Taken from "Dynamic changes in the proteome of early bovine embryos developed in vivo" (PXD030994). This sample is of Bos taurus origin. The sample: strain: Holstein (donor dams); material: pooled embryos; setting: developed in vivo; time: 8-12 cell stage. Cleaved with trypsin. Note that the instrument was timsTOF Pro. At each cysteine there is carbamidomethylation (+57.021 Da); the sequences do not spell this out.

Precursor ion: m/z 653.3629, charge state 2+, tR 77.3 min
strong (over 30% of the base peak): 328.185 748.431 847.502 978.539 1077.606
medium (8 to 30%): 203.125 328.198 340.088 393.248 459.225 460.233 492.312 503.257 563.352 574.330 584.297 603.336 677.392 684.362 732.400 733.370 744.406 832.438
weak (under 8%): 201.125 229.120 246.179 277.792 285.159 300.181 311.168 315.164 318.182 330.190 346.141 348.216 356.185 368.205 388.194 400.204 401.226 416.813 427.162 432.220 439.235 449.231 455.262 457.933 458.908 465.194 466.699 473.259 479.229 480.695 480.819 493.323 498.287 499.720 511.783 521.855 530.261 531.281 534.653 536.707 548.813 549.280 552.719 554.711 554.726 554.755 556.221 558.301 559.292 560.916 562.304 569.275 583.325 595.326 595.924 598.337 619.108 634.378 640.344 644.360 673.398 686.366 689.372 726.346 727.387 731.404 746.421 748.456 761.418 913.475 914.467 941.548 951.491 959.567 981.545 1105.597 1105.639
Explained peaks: 246.179 (y2 +VK), 393.248 (y3 +F), 492.312 (y4 +V), 563.352 (y5 +A), 677.392 (y6 +N), 748.431 (y7 +A), 847.502 (y8 +V), 978.539 (y9 +M), 1077.606 (y10 +V), 229.120 (b2 +DI), 328.185 (b3 +V), 459.225 (b4 +M), 913.475 (b9), 731.404 (y7-NH3), 726.346 (b7-NH3), 201.125 (a2), 644.360 (prec-H2O++), 318.182 (internal-AVF), 432.220 (internal-NAVF)
Suggested sequence: DIVMVANAVFVK
Confidence in the match: near certain
Next best: -
Elemental formula: C60H100N14O16S; Theoretical neutral mass: 1304.7162 Da; Intensity explained: 51%; Backbone bonds with an ion: 9 of 11; Residues the ladder does not order: D1-I2, V11-K12